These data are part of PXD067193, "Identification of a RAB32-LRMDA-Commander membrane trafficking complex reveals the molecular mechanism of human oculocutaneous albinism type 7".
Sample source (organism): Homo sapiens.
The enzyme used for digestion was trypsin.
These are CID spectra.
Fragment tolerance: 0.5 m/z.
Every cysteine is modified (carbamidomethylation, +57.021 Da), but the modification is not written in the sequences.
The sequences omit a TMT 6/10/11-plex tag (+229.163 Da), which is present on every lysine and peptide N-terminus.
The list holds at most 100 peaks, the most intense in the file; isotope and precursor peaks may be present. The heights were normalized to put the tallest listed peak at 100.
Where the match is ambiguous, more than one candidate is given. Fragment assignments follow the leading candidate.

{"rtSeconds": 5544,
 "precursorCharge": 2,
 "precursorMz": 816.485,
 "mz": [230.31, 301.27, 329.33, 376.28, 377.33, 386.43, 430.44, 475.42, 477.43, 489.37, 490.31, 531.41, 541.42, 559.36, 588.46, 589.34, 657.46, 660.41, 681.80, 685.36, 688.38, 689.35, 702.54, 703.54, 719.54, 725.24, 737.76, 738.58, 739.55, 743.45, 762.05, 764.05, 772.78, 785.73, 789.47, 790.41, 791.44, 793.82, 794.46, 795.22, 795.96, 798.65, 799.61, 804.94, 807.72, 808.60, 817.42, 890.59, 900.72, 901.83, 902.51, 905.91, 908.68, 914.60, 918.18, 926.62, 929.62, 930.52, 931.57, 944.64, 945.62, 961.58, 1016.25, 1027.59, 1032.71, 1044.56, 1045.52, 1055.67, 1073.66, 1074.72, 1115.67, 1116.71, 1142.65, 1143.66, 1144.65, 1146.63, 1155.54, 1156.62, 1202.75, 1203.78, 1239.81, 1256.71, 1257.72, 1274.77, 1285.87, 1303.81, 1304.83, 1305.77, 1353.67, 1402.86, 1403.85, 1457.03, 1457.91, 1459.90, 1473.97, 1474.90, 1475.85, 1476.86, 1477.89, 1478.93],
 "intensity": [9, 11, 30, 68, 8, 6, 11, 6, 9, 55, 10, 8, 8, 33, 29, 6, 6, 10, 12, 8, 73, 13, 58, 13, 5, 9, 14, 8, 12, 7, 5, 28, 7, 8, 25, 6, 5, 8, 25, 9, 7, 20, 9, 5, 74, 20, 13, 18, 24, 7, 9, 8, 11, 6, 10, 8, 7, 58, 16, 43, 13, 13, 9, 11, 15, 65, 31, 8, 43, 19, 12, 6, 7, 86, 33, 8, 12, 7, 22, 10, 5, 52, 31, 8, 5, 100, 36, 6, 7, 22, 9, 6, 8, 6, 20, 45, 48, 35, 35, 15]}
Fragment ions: 1303.81 is y9, 1143.66 is b8, 807.72 is precursor-H2O++, 688.38 is b4, 376.28 is y1, 1044.56 is b7, 930.52 is b6, 702.54 is y4, 489.37 is y2, 1256.71 is b9, 1073.66 is y7, 944.64 is y6, 1304.83 is y9 isotope, 559.36 is b3, 1144.65 is b8 isotope, 1257.72 is b9 isotope, 1045.52 is b7 isotope, 329.33 is b1, 588.46 is y3, 789.47 is a5, 1202.75 is y8, 1074.72 is y7 isotope, 931.57 is b6 isotope, 945.62 is y6 isotope, 703.54 is y4 isotope, 689.35 is b4 isotope, 1115.67 is a8, 301.27 is a1, 430.44 is b2, 1027.59 is b7-NH3, 660.41 is a4, 490.31 is y2 isotope, 1203.78 is y8 isotope, 902.51 is a6, 531.41 is a3, 926.62 is y6-H2O, 541.42 is b3-H2O, 1055.67 is y7-H2O, 377.33 is y1 isotope, 589.34 is y3 isotope, 1285.87 is y9-H2O, 1239.81 is b9-NH3
Match: VTEEEINVLK (confidence 99%)
Mods: only the fixed ones; Calculated monoisotopic mass: 1630.9547 Da; Intensity explained: 63%; Bonds covered: 8 of 9; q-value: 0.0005; From protein: Ankycorbin (RAI14, Q9P0K7); Residues: 527-536; Observed mass: 1630.955 Da